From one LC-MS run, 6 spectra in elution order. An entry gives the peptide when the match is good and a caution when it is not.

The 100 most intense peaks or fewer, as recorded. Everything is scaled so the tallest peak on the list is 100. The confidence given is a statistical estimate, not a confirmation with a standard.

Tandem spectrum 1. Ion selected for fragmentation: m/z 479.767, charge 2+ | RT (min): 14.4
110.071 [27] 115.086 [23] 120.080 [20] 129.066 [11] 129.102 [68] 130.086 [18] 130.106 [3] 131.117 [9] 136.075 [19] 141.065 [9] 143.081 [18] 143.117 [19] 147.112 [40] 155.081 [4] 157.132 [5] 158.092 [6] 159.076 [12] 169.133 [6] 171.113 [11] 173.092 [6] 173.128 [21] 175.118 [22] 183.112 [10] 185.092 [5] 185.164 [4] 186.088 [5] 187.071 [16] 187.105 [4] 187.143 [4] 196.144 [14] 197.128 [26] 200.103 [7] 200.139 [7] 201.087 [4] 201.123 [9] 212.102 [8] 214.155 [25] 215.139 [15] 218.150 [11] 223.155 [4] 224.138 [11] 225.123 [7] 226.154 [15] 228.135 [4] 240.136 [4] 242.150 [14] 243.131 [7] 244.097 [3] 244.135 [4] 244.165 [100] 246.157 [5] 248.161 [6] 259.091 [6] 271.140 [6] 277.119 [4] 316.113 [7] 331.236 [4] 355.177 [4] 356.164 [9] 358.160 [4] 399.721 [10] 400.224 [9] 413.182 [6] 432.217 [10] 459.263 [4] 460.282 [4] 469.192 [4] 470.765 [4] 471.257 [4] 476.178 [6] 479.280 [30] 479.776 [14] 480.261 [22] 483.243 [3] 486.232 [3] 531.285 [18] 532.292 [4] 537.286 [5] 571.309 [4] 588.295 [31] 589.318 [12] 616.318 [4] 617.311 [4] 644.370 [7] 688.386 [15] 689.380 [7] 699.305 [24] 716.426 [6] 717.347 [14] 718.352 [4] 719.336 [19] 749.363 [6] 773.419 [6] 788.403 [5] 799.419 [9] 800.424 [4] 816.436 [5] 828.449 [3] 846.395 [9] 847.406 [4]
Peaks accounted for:
ion	m/z
y(1)+ +K	147.112
y(2)+ +A	218.150
y(3)+ +I	331.236
y(5)+ +EE	589.318
y(6)+ +V	688.386
b(2)+ +AA	143.081
b(3)+ +Q	271.140
y(1)-H2O+	129.102
y(1)-NH3+	130.086
y(2)-H2O+	200.139
y(2)-NH3+	201.123
y(5)-H2O+	571.309
y(7)-NH3+	799.419
y(7)-H2O++	399.721
a(2)+	115.086
y(1)-H2O+ M+1	130.106
y(7)-H2O++ M+1	400.224
y(7)-NH3+ M+1	800.424
Plausible peptides:
1. AAQVEEIAK | 99%
Share of listed intensity explained: 24%
Cleavages seen: 6 of 8

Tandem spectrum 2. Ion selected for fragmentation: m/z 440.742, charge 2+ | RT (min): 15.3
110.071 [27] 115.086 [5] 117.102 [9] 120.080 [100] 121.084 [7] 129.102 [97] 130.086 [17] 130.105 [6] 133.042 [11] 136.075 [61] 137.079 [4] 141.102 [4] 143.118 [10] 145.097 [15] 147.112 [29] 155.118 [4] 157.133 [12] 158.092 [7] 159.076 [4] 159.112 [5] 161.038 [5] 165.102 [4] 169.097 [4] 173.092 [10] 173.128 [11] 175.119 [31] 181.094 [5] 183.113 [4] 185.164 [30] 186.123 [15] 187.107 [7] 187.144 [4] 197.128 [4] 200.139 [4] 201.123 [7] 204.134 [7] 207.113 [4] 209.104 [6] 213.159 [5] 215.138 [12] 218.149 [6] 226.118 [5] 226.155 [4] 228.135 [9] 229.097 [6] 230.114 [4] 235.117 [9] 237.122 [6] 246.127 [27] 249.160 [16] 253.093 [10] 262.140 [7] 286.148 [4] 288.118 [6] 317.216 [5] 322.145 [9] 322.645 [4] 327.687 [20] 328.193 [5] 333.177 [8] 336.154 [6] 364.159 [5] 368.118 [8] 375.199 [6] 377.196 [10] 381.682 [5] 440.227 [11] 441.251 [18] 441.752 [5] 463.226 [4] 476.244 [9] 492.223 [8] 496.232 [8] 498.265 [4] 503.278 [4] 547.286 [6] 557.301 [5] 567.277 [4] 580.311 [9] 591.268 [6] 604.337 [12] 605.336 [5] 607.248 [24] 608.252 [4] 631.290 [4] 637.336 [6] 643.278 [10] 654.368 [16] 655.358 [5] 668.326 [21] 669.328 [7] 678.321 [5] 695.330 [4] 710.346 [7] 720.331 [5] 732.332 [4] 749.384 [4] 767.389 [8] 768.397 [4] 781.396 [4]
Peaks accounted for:
ion	m/z
y(1)+ +K	147.112
y(2)+ +D	262.140
y(3)+ +A	333.177
y(5)+ +AY	567.277
y(6)+ +T	668.326
b(2)+ +VI	213.159
y(1)-H2O+	129.102
y(1)-NH3+	130.086
a(2)+	185.164
immonium Y	136.075
y(1)-H2O+ M+1	130.105
immonium Y M+1	137.079
y(6)+ M+1	669.328
Plausible peptides:
1. VITAYADK | 95%
Share of listed intensity explained: 27%
Cleavages seen: 5 of 7

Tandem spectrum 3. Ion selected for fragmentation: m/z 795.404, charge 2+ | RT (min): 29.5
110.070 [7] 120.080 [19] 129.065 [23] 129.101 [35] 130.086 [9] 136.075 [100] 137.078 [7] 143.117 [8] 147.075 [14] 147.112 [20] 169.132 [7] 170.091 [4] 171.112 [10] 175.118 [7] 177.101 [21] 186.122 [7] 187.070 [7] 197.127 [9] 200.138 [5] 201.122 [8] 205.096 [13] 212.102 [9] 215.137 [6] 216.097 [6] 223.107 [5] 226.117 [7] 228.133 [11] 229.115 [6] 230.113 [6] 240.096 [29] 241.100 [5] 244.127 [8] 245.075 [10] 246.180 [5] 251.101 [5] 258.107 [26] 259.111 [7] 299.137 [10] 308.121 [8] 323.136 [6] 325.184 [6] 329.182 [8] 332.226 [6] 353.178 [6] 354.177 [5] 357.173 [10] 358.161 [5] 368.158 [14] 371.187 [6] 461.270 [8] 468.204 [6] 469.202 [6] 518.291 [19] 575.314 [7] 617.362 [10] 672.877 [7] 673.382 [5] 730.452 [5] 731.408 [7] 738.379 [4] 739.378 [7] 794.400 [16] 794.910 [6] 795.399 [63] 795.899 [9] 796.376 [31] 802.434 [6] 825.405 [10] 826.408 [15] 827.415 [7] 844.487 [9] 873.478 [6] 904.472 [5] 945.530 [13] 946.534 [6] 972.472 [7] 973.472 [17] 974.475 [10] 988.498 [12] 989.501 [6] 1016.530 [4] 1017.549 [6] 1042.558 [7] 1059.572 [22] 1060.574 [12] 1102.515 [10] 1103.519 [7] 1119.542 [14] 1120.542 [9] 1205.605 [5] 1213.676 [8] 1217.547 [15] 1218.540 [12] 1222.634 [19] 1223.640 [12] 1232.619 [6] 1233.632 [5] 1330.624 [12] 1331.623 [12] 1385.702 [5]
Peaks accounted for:
ion	m/z
y(1)+ +K	147.112
y(2)+ +V	246.180
y(7)+	617.362
y(8)+ +N	731.408
y(9)+ +A	802.434
y(10)+ +A	873.478
y(11)+ +D	988.498
y(12)+ +M	1119.542
y(13)+ +I	1232.619
b(2)+ +VA	171.112
b(3)+ +G	228.133
b(4)+ +E	357.173
y(1)-H2O+	129.101
y(1)-NH3+	130.086
y(12)-NH3+	1102.515
a(2)+	143.117
a(3)+	200.138
a(4)+	329.182
y(11)+ M+1	989.501
y(12)-NH3+ M+1	1103.519
y(12)+ M+1	1120.542
y(13)+ M+1	1233.632
Plausible peptides:
1. VAGEIMDAANATGAAVK isolated at M+1 | 99%
Share of listed intensity explained: 19%
Cleavages seen: 11 of 16

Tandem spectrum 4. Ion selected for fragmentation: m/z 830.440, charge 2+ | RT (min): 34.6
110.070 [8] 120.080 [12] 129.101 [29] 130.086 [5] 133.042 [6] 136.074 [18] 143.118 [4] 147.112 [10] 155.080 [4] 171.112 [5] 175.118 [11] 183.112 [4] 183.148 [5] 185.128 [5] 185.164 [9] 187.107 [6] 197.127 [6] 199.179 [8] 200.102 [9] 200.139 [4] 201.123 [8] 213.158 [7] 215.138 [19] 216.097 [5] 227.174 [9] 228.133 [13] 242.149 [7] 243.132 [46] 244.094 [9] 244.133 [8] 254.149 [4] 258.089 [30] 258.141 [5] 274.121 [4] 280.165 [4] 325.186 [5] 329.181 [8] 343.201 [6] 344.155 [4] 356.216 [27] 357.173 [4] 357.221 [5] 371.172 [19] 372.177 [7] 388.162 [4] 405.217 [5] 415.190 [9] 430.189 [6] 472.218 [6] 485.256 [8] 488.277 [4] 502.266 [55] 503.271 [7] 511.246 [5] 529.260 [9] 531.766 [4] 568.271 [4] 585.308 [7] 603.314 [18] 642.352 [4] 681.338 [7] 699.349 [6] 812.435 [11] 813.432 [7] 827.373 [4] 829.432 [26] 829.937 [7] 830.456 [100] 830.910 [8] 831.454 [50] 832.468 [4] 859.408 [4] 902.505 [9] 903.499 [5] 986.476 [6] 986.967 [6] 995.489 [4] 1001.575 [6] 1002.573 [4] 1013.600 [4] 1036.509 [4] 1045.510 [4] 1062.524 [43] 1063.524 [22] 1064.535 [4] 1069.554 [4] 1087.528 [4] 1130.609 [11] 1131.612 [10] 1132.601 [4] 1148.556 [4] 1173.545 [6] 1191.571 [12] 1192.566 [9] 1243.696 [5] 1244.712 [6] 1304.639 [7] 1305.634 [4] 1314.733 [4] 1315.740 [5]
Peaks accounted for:
ion	m/z
y(1)+ +K	147.112
y(10)+	1062.524
y(10)++	531.766
y(11)+ +E	1191.571
y(12)+ +L	1304.639
b(2)+ +IE	243.132
b(3)+ +L	356.216
y(1)-H2O+	129.101
y(1)-NH3+	130.086
y(2)-H2O+	200.139
y(2)-NH3+	201.123
a(2)+	215.138
int ELLE	485.256
b(2)+ M+1	244.133
b(3)+ M+1	357.221
y(10)+ M+1	1063.524
y(10)+ M+2	1064.535
y(11)+ M+1	1192.566
y(12)+ M+1	1305.634
Plausible peptides:
1. IELLEPTSED(+14.02)STIAK | 65%
2. IELLEPTSE(+14.02)DSTIAK | 20%

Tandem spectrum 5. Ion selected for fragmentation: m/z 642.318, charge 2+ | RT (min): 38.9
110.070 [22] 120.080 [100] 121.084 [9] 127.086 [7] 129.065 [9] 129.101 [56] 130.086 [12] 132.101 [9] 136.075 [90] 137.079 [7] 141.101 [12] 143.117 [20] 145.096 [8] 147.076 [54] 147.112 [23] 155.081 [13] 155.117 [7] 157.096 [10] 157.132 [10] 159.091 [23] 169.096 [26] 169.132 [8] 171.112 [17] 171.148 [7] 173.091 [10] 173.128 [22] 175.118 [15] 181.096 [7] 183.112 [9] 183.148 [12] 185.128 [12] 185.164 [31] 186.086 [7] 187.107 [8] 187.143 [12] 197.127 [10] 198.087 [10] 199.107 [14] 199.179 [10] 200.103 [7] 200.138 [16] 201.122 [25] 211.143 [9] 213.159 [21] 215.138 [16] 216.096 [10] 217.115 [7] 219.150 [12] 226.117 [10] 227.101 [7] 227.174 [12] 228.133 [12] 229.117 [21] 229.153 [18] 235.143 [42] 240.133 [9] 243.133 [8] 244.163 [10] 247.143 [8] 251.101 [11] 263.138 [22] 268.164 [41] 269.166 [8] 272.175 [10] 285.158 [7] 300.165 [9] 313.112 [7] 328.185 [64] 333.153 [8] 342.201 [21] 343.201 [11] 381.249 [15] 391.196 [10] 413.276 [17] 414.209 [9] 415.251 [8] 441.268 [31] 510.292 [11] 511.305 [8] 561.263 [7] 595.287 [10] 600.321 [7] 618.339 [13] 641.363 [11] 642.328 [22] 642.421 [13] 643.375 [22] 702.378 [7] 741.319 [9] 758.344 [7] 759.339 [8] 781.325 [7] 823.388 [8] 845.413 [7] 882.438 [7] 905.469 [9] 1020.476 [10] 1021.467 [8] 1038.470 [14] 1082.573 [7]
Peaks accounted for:
ion	m/z
y(2)+ +GA	147.076
b(2)+ +YV	263.138
b(3)+ +Q	391.196
b(5)+ +GF	595.287
b(7)+ +LD	823.388
b(9)+ +NT	1038.470
y(2)-H2O+	129.065
y(3)-H2O+	228.133
b(9)-H2O+	1020.476
a(2)+	235.143
int QGF	333.153
immonium F	120.080
immonium Y	136.075
immonium F M+1	121.084
immonium Y M+1	137.079
Plausible peptides:
1. YVQGFLDNTVGA | 85%
Share of listed intensity explained: 26%
Cleavages seen: 6 of 11

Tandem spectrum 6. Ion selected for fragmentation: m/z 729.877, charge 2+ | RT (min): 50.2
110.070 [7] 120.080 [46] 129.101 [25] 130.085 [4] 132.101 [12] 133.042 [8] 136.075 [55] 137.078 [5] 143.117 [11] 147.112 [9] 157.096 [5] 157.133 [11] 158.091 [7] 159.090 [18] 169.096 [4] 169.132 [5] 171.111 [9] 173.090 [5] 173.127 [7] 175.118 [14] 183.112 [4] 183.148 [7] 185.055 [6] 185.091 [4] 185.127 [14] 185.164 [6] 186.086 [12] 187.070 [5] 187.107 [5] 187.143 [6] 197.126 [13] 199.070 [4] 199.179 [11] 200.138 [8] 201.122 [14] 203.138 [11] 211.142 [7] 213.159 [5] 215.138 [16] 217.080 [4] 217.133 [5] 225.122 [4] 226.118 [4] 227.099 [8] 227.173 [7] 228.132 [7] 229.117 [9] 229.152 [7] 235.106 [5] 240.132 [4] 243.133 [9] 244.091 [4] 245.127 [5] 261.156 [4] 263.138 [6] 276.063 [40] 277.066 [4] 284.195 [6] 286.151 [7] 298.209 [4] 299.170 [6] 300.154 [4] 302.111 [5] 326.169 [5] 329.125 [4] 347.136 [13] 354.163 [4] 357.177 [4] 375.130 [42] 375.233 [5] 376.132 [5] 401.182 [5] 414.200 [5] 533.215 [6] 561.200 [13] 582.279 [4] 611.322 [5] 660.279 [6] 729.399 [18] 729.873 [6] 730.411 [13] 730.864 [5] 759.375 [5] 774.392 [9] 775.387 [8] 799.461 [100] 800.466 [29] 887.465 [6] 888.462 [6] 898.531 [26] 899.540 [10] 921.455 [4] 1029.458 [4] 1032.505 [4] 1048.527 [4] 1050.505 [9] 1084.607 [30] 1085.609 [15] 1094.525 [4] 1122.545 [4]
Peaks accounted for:
ion	m/z
y(1)+ +R	175.118
y(3)+ +SL	375.233
y(7)+	799.461
y(8)+ +V	898.531
y(9)+ +W	1084.607
b(2)+ +C(+57.02)D	276.063
b(3)+ +V	375.130
b(5)+ +WV	660.279
y(1)-NH3+	158.091
a(1)+	133.042
a(3)+	347.136
precursor++	729.873
int DVW	401.182
immonium W	159.090
b(2)+ M+1	277.066
b(3)+ M+1	376.132
y(7)+ M+1	800.466
y(8)+ M+1	899.540
y(9)+ M+1	1085.609
Plausible peptides:
1. C(+57.02)DVWVPVVESLR | 99%
Share of listed intensity explained: 37%
Cleavages seen: 6 of 11

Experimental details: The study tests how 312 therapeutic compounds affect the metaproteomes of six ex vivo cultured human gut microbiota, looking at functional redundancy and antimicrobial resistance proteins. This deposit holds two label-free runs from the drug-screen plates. Recorded for this sample: organism: human gut metagenome; material: feces (ex vivo cultured gut microbiota). Proteins were cut into peptides with trypsin. The mass spectrometer used was Orbitrap Exploris 480, with HCD as the fragmentation method.